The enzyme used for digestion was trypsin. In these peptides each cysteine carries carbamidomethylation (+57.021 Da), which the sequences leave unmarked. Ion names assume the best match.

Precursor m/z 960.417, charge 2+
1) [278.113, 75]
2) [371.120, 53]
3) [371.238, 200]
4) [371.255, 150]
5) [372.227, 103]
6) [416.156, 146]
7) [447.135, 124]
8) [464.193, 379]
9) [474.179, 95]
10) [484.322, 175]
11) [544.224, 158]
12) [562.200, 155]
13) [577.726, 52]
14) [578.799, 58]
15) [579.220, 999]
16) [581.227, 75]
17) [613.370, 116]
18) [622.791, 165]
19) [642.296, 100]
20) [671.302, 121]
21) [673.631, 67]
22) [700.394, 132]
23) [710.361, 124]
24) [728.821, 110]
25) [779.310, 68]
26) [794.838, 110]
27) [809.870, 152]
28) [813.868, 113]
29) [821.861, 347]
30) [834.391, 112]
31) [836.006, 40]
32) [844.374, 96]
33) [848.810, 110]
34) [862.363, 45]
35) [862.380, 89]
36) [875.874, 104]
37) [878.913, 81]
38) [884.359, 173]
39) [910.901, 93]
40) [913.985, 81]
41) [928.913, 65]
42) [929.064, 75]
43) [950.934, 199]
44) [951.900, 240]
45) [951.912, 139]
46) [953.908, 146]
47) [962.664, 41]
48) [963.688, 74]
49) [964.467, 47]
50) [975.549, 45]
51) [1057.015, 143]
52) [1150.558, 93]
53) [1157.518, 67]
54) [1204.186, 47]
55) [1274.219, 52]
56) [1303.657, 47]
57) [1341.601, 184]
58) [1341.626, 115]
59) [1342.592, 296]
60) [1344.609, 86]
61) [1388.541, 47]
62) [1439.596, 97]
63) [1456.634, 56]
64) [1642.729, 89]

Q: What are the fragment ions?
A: 371.24 [y3 +PVR], 484.32 [y4 +L], 613.37 [y5 +E], 700.39 [y6 +S], 1157.52 [y9 +VY[Phospho]D], 622.79 [y10²⁺ +S], 1341.60 [y11 +P], 671.30 [y11²⁺], 1456.63 [y12 +D], 728.82 [y12²⁺], 1642.73 [y13 +W], 821.86 [y13²⁺], 278.11 [b2 +YN], 464.19 [b3 +W], 579.22 [b4 +D], 862.38 [b7 +PSV], 1439.60 [y12-NH3], 562.20 [b4-NH3], 844.37 [b7-H2O], 951.90 [p-NH3²⁺], 416.16 [internal-NWD]

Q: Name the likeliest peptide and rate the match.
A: YNWDPSVY[Phospho]DSELPVR
How sure: very high, 99%

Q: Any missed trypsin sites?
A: No, none.